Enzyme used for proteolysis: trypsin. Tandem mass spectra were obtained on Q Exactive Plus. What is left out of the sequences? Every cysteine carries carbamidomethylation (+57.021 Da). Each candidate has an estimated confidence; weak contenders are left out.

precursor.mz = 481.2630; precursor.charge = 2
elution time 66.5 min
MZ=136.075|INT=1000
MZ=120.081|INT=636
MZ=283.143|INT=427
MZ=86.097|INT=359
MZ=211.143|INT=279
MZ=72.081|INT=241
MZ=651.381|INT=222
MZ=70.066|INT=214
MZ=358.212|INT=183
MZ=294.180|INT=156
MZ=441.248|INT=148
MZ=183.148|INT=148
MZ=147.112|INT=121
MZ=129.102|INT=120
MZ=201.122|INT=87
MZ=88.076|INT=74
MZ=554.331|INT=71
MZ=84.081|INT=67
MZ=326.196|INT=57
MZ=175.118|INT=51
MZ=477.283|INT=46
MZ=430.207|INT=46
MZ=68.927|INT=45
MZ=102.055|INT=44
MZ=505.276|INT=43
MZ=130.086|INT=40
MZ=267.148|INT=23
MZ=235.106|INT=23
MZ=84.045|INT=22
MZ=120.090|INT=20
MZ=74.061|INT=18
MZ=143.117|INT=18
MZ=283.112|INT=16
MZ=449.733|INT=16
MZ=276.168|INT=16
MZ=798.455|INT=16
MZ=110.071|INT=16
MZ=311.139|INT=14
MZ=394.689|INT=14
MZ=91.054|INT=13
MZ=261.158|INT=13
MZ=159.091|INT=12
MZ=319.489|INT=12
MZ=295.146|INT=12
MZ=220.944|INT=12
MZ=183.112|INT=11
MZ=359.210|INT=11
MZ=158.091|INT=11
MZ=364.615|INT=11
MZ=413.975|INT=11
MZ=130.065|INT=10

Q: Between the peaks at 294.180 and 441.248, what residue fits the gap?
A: A gap of 147.068 fits phenylalanine (F), residue mass 147.068.

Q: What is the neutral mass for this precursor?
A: In daltons, 960.511, from (m/z − 1.00728) × 2.

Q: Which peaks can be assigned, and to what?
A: 147.112 is y1 +K; 294.180 is y2 +F; 441.248 is y3 +F; 554.331 is y4 +L; 651.381 is y5 +P; 326.196 is y5^2; 798.455 is y6 +F; 311.139 is b2 +YF; 129.102 is y1-18; 130.086 is y1-17; 276.168 is y2-18; 283.143 is a2; 183.148 is int. PL-28; 211.143 is int. PL; 261.158 is int. LF; 267.148 is int. FF-28; 295.146 is int. FF; 358.212 is int. FPL; 505.276 is int. FPLF; 70.066 is immonium P; 84.081 is immonium K-17; 86.097 is immonium L/I; 120.081 is immonium F; 136.075 is immonium Y

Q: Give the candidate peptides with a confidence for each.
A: YFPLFFK (0.99)

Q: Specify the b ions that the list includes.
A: b2.